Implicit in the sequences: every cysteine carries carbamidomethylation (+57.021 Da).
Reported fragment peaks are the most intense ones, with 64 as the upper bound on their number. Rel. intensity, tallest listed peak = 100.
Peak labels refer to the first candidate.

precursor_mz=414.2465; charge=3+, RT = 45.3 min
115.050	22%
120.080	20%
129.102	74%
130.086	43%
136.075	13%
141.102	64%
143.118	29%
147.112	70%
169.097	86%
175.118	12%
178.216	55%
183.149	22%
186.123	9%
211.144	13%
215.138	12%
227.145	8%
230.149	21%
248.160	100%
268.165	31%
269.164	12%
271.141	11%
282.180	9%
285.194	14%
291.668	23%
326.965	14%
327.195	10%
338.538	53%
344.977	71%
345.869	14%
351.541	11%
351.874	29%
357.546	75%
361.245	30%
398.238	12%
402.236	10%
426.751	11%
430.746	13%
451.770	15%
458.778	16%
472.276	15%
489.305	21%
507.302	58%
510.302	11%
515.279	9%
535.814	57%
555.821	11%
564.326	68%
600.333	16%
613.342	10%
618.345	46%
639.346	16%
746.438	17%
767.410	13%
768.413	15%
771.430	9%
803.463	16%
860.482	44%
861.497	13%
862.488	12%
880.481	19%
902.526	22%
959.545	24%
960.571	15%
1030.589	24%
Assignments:
m/z 147.112: y1
m/z 248.160: y2
m/z 361.245: y3
m/z 489.305: y4
m/z 618.345: y5
m/z 860.482: y6
m/z 430.746: y6^2+
m/z 959.545: y7
m/z 1030.589: y8
m/z 564.326: y9^2+
m/z 211.144: b2
m/z 282.180: b3
m/z 880.481: b7
m/z 129.102: y1-H2O
m/z 130.086: y1-NH3
m/z 230.149: y2-H2O
m/z 472.276: y4-NH3
m/z 600.333: y5-H2O
m/z 862.488: b7-H2O
m/z 183.149: a2
m/z 268.165: int(PAV)
m/z 510.302: int(PAVK(gg))
m/z 639.346: int(PAVK(gg)E)
Best match: IPAVK(gg)EQITK
Confidence: 99%
Modified residues: a diglycine remnant of ubiquitin on K5; Molecular formula: C55H97N15O17; Precursor mass error: -0.8 ppm; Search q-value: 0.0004; Protein's organism: Homo sapiens; Neutral mass: 1239.718 Da

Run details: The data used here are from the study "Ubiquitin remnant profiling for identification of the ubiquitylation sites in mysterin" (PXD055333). Organism(s): Homo sapiens. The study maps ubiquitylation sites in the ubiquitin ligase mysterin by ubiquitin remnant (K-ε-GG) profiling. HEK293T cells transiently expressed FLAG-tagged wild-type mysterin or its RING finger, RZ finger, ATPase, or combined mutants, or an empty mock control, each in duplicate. Recorded for this sample: strain: HEK293T; material: cells; genotype: mysterin RING finger mutant (H4014N) overexpression; extract: K-ε-GG ubiquitin remnant peptide enrichment. The digest was prepared with trypsin. Which instrument and fragmentation? Orbitrap Fusion Lumos and HCD.